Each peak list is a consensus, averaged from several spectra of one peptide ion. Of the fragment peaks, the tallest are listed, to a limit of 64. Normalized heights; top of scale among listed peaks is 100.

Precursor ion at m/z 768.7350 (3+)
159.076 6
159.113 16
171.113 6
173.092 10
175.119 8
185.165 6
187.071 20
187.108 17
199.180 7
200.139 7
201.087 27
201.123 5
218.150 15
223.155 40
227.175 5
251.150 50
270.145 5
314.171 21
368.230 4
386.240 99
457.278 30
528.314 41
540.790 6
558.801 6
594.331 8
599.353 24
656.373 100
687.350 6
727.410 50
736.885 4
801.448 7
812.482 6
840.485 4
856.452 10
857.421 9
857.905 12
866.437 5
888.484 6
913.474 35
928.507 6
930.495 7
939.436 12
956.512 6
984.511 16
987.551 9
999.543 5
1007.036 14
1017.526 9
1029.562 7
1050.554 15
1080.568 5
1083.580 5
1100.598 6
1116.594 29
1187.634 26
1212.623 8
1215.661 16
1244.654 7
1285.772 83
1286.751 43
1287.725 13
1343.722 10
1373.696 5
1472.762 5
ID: VSTGSLIM[+43.0058]IFEVAGEAGAAAPAAK
Match confidence: almost certain
Monoisotopic mass: 2303.1831 Da | Backbone bonds with an ion: 14 of 23 | Order taken from the database: V1-S2, T3-M8, I9-F10, P21-A22, A23-K24
Fragment ions:
y2	218.150
y4	386.240
y5	457.278
y6	528.314
y7	599.353
y8	656.373
y9	727.410
y10	856.452
y11	913.474
y12	984.511
y13	1083.580
y14	1212.623
y16	1472.762
y16++	736.885
b2	187.108
y2-H2O	200.139
y2-NH3	201.123
y4-H2O	368.230
b3-H2O	270.145
a2	159.113
int. TG	159.076
int. VA	171.113
int. EA-CO	173.092
int. GE	187.071
int. LI-CO	199.180
int. EA	201.087
int. LI	227.175

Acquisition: The sample was taken from Escherichia coli. Fragmentation = HCD.